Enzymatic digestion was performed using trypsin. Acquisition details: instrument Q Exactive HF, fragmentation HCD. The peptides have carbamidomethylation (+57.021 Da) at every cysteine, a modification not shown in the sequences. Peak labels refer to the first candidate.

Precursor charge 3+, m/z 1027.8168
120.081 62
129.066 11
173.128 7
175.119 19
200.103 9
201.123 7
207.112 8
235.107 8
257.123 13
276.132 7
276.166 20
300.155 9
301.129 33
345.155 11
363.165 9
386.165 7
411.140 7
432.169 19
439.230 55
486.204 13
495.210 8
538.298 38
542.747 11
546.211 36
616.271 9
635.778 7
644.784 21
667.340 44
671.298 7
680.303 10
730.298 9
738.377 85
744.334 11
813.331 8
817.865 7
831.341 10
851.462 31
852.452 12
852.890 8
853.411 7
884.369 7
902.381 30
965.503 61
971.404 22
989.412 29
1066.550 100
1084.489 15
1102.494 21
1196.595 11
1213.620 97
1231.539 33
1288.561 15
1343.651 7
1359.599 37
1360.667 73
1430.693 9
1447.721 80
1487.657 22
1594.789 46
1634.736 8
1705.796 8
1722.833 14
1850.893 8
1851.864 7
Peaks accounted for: 175.119 y1 +R, 276.166 y2 +T, 439.230 y3 +Y, 538.298 y4 +V, 667.340 y5 +E, 738.377 y6 +A, 851.462 y7 +L, 965.503 y8 +N, 1066.550 y9 +T, 1213.620 y10 +F, 1447.721 y12 +SF, 1594.789 y13 +F, 1722.833 y14 +Q, 1850.893 y16 +GA, 301.129 b2 +YH, 432.169 b3 +M, 546.211 b4 +N, 730.298 b6 +PS, 831.341 b7 +T, 902.381 b8 +A, 989.412 b9 +S, 495.210 b9 2+, 1102.494 b10 +L, 1231.539 b11 +E, 616.271 b11 2+, 1288.561 b12 +G, 644.784 b12 2+, 1359.599 b13 +A, 680.303 b13 2+, 1487.657 b14 +Q, 744.334 b14 2+, 1634.736 b15 +F, 817.865 b15 2+, 1196.595 y10-NH3, 1343.651 y11-NH3, 1430.693 y12-NH3, 853.411 y14-NH3 2+, 813.331 b7-H2O, 884.369 b8-H2O, 971.404 b9-H2O, 486.204 b9-H2O 2+, 1084.489 b10-H2O, 542.747 b10-H2O 2+, 635.778 b12-H2O 2+, 671.298 b13-H2O 2+, 129.066 int(GA), 173.128 int(SL-CO), 200.103 int(AQ), 201.123 int(SL), 207.112 int(FS-CO), 235.107 int(FS), 257.123 int(GAQ), 276.132 int(QF), 300.155 int(LEG), 345.155 int(QFS-H2O), 363.165 int(QFS), 386.165 int(EGAQ), 120.081 immonium F
Call: YHMNPSTASLEGAQFSFFTNLAEVYTR (0.99)
Modifications: none
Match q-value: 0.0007
Observed mass: 3080.429 Da